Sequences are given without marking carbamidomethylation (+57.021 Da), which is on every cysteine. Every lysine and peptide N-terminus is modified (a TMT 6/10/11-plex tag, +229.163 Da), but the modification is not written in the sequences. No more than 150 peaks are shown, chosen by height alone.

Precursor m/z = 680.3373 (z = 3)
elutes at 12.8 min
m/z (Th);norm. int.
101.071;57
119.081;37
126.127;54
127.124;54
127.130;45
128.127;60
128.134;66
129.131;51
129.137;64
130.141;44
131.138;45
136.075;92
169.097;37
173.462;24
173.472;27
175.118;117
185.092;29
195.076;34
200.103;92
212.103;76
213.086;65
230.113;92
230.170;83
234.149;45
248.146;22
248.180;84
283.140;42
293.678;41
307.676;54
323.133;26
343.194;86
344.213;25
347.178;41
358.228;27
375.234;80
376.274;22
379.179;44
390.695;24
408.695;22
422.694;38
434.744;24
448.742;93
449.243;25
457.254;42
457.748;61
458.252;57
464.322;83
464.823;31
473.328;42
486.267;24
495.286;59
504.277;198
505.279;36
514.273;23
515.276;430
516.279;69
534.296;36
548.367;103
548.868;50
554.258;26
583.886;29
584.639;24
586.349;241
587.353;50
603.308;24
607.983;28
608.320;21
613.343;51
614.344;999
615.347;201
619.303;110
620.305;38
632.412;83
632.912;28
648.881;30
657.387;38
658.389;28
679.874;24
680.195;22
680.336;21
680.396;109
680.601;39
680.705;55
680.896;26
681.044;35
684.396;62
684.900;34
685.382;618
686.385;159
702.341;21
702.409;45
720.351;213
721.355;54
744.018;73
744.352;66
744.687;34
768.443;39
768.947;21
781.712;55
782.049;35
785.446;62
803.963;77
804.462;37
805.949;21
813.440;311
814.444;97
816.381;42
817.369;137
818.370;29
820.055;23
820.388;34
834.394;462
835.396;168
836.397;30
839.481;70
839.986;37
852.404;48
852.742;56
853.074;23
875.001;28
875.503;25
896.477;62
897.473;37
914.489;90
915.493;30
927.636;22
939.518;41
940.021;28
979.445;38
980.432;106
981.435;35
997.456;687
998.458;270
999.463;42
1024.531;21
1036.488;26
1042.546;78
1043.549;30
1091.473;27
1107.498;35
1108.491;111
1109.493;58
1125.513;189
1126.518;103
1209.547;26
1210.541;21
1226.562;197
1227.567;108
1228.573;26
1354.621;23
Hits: {"NGGGVAQTQYNTDESIR": "99%"}
Modifications: only the fixed ones; Calculated mass: 2037.9919 Da; Taxon: Chaetomium thermophilum; Order taken from the database: S15-I16
Peak identities: y1 +R = 175.118, y3 +SI = 375.234, y4 +E = 504.277, y5 +D = 619.303, y6 +T = 720.351, y7 +N = 834.394, y8 +Y = 997.456, y9 +Q = 1125.513, y10 +T = 1226.562, y11 +Q = 1354.621, b1 +N = 344.213, b4 +GGG = 515.276, b5 +V = 614.344, b6 +A = 685.382, b7 +Q = 813.440, b8 +T = 914.489, b9 +Q = 1042.546, y4-H2O = 486.267, y6-H2O = 702.341, y7-H2O = 816.381, y7-NH3 = 817.369, y7-H2O(2+) = 408.695, y8-H2O = 979.445, y8-NH3 = 980.432, y9-H2O = 1107.498, y9-NH3 = 1108.491, y9-H2O(2+) = 554.258, b8-H2O = 896.477, b9-H2O = 1024.531, a5 = 586.349, a6 = 657.387, a7 = 785.446, precursor(3+) = 680.336, internal AQ = 200.103, internal QT-H2O = 212.103, internal QT = 230.113, immonium Q = 101.071, immonium Y = 136.075, tag ion = 230.170, reporter = 126.127, reporter = 127.124, reporter = 127.130, reporter = 128.127, reporter = 128.134, reporter = 129.131, reporter = 129.137, reporter = 130.141, reporter = 131.138, y4+i = 505.279, b4+i = 516.279, a5+i = 587.353, b5+i = 615.347, y5+i = 620.305, a6+i = 658.389, b6+i = 686.385, y6+i = 721.355, b7+i = 814.444, y7-NH3+i = 818.370, y7+i = 835.396, y7+2i = 836.397, b8-H2O+i = 897.473, b8+i = 915.493, y8-NH3+i = 981.435, y8+i = 998.458, y8+2i = 999.463, b9+i = 1043.549, y9-NH3+i = 1109.493, y9+i = 1126.518, y10+i = 1227.567, y10+2i = 1228.573

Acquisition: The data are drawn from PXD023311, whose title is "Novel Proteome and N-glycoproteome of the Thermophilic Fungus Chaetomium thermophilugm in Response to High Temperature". Species: Thermochaetoides thermophila. Protease for the digest: trypsin. Setup: Q Exactive Plus, HCD.